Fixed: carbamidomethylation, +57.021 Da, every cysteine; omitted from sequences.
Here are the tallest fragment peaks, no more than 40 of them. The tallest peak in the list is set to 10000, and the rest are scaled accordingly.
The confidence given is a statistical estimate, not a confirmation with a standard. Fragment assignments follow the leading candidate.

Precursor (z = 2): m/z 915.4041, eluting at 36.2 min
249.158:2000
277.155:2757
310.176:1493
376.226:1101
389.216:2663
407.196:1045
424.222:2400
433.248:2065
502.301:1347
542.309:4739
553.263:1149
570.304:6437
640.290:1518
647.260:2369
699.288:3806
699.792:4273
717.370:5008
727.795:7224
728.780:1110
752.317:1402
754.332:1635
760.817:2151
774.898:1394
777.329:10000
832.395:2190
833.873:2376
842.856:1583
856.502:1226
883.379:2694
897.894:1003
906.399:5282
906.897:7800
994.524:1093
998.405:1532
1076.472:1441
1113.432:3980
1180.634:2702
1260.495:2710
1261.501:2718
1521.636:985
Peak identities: 310.176 -> y2+; 424.222 -> y3+; 553.263 -> y4+; 640.290 -> y5+; 754.332 -> y6+; 883.379 -> y7+; 998.405 -> y8+; 1113.432 -> y9+; 1260.495 -> y10+; 699.288 -> y11++; 727.795 -> y12++; 777.329 -> y13++; 833.873 -> y14++; 277.155 -> b2+; 376.226 -> b3+; 433.248 -> b4+; 570.304 -> b5+; 717.370 -> b6+; 832.395 -> b7+; 1076.472 -> b9+; 760.817 -> b13++; 407.196 -> y3-NH3+; 752.317 -> b13-NH3++; 249.158 -> a2+; 542.309 -> a5+; 906.399 -> p-H2O++; 906.897 -> p-NH3++; 699.792 -> y11++ isotope; 1261.501 -> y10+ isotope
Top hit: YIVGHFDDENSENYK
Estimated probability: 99%
Also possible: none found
Calculated monoisotopic mass: 1828.7904 Da | Explained intensity: 84%

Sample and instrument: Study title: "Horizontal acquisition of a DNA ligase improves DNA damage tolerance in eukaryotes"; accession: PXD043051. Source species: Adineta vaga. The peptides come from proteins digested with trypsin. Instrument used: timsTOF Pro.